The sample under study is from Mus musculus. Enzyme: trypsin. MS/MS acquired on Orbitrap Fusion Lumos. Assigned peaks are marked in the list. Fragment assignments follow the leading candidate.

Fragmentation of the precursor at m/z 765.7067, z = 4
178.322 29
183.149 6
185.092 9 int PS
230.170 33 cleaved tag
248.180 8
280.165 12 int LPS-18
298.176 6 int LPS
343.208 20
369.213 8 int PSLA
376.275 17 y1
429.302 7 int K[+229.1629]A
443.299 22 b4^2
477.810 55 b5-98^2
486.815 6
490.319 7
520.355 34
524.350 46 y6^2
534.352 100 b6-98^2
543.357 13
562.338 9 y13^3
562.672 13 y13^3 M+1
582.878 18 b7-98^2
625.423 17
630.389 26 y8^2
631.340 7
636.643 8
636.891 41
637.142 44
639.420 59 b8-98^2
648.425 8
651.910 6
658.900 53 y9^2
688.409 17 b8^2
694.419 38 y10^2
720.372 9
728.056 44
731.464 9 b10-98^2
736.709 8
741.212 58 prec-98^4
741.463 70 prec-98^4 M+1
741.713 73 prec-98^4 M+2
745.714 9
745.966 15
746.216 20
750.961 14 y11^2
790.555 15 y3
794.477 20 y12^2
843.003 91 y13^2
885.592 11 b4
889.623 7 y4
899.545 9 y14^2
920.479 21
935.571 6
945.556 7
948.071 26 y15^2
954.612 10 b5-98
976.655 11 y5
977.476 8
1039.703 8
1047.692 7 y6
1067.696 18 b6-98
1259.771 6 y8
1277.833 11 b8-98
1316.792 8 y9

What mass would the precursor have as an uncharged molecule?
3058.798 Da, where the mass equals 4 times (m/z − 1.00728).

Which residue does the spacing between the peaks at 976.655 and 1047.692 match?
Gap 71.037: alanine (A), residue mass 71.037.

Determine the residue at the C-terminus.
It is lysine (K).

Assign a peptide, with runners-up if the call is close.
[+229.1629]-VK[+229.1629]AQS[+79.9663]LPLPSLAGPDASVGK[+229.1629]K[+229.1629]
How sure: 99%
Runners-up: none

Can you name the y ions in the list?
y1, y3, y4, y5, y6, y8, y9, y10, y11, y12, y13, y14 and y15.

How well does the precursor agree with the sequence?
Expected m/z 765.7065; deviation +0.3 ppm.